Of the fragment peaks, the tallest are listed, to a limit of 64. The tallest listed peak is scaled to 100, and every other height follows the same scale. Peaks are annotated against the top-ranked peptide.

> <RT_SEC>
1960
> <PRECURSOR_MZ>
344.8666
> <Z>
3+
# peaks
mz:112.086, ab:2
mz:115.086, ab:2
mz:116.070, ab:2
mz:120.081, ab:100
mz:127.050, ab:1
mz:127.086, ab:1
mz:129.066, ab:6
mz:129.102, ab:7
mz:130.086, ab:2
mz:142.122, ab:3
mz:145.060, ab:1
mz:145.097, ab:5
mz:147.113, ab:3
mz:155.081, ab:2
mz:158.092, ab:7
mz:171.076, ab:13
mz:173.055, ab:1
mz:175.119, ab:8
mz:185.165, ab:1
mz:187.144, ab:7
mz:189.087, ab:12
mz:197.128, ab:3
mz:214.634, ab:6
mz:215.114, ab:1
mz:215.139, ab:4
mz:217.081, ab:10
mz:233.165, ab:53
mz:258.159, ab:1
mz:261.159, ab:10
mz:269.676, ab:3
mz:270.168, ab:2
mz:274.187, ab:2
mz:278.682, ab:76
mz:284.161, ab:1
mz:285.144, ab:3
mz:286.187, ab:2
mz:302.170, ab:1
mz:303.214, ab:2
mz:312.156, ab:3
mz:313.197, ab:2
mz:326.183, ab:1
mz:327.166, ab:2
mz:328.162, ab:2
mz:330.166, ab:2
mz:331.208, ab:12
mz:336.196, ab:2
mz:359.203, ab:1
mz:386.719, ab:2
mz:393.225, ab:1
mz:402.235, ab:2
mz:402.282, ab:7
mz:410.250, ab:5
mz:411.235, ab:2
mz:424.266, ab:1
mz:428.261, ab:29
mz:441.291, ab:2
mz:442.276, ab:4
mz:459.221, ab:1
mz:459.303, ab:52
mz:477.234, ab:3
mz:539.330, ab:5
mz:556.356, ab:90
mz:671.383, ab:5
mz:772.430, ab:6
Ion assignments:
| m/z | ion |
|---|---|
| 147.113 | y_1+ +K |
| 303.214 | y_2+ +R |
| 402.282 | y_3+ +V |
| 459.303 | y_4+ +G |
| 556.356 | y_5+ +P |
| 278.682 | y_5++ |
| 671.383 | y_6+ +D |
| 336.196 | y_6++ |
| 772.430 | y_7+ +T |
| 386.719 | y_7++ |
| 261.159 | b_2+ +FI |
| 477.234 | b_4+ +TD |
| 129.102 | y_1-H2O+ |
| 130.086 | y_1-NH3+ |
| 286.187 | y_2-NH3+ |
| 441.291 | y_4-H2O+ |
| 442.276 | y_4-NH3+ |
| 539.330 | y_5-NH3+ |
| 270.168 | y_5-NH3++ |
| 459.221 | b_4-H2O+ |
| 233.165 | a_2+ |
| 127.086 | int PG-CO |
| 155.081 | int PG |
| 187.144 | int IT-CO |
| 189.087 | int TD-CO |
| 197.128 | int IT-H2O |
| 215.139 | int IT |
| 217.081 | int TD |
| 312.156 | int ITD-H2O |
| 313.197 | int GVR |
| 330.166 | int ITD |
| 410.250 | int PGVR |
| 112.086 | Imm-R-NH3 |
| 120.081 | Imm-F |
Assignment: FITDPGVRK
Certainty: 99%
Also possible: none in contention
PTMs: none
Theoretical neutral mass: 1031.5764 Da
Precursor mass error: +1.5 ppm
Share of listed intensity explained: 80%
Cleavages seen: 7 of 8
From protein: Heat shock 70 kDa protein 12B (HSPA12B, Q96MM6)
Location: 618-626
Order not shown by the fragments: F1-I2

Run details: Species of origin: Homo sapiens. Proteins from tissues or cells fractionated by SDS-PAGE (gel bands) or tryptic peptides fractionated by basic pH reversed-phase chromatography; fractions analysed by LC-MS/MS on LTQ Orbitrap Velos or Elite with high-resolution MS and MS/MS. Experimental condition: clinical group: histologically normal; time: adult; material: gallbladder; extract: basic reversed-phase peptide fractionation; method: basic reversed-phase fractionation, LTQ Orbitrap Elite; fraction: 12. Cleaved with trypsin. The fragmentation method was HCD.